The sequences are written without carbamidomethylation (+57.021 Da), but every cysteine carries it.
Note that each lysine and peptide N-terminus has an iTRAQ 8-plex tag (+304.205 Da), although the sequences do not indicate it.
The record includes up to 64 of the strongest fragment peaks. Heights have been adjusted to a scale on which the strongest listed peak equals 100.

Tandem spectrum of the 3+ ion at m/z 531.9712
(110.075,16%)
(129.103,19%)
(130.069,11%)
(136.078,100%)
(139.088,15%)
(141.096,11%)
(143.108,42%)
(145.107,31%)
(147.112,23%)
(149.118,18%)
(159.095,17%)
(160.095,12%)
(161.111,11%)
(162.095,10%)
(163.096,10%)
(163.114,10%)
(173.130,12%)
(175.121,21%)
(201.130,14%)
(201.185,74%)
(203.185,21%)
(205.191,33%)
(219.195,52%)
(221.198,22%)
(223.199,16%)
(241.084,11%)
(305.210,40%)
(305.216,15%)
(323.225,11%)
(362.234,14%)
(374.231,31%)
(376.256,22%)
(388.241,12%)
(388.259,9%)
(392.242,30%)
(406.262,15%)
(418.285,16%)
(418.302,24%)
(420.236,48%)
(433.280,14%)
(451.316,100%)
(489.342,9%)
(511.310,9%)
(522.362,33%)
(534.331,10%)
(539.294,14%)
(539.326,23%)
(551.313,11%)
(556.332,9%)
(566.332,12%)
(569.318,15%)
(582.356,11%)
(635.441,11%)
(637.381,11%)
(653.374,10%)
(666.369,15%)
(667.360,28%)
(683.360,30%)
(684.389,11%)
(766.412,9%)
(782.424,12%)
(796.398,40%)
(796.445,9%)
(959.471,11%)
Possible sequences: {"SFQEYLAK": "confident, 99%"}
Mods: only the fixed ones
Backbone bonds with an ion: 6 of 7
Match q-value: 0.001
Source protein: Guanine nucleotide-binding protein-like 1 (GNL1, A0ABI7ZV55)
Order not shown by the fragments: F2-Q3
Matched peaks:
y1	451.316
y2	522.362
y3	635.441
b1	392.242
b3	667.360
b4	796.398
b5	959.471
a2	511.310
immonium Y	136.078
tag ion	305.210

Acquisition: Origin (species): Felis catus. Conditions of this sample: time: 7 days post-infection. Cleaved with trypsin. Tandem mass spectra were obtained on TripleTOF 5600.